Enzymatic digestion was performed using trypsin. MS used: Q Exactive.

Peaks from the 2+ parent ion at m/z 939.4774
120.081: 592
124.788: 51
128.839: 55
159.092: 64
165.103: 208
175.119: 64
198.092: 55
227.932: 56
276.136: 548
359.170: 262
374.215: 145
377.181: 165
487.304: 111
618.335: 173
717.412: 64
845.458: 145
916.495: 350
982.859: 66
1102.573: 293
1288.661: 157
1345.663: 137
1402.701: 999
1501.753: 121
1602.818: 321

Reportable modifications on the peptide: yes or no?
No, none.

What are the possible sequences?
FQTVGGWWAQVMLAQR
Reliability: 99%

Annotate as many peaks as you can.
175.119 [y1], 374.215 [y3], 487.304 [y4], 618.335 [y5], 717.412 [y6], 845.458 [y7], 916.495 [y8], 1102.573 [y9], 1288.661 [y10], 1345.663 [y11], 1402.701 [y12], 1501.753 [y13], 1602.818 [y14], 276.136 [b2], 377.181 [b3], 359.170 [b3-H2O], 120.081 [imm F], 159.092 [imm W]